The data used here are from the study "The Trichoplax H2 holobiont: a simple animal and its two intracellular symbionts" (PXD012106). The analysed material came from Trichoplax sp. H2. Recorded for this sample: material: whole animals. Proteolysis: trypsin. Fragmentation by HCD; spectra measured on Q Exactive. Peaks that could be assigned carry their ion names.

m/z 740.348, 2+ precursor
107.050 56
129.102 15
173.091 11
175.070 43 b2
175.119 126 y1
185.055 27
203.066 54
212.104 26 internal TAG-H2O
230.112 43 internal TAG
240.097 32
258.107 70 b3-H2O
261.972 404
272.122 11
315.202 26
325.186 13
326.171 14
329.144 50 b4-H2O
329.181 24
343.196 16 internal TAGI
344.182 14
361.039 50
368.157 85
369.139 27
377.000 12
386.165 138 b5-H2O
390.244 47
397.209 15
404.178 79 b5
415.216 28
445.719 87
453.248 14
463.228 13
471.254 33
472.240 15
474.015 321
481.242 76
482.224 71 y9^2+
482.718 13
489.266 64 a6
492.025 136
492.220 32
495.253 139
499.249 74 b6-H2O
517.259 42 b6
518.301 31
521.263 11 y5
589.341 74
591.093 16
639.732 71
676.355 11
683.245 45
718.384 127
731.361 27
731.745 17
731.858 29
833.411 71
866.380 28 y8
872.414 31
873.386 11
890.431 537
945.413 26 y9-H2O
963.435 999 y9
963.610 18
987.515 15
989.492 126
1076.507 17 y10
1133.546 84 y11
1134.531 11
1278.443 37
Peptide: SSTAGIPSEESSTAR (firm, 99%)
Monoisotopic mass: 1478.6849 Da
Share of listed intensity explained: 39%
Bonds covered: 7 of 14
From protein: Nuclear protein MDM1 (TRIADDRAFT_60017, B3S729)
Residues: 21-35
Precursor neutral mass: 1478.681 Da
Order not shown by the fragments: T3-A4, S8-E10, S11-A14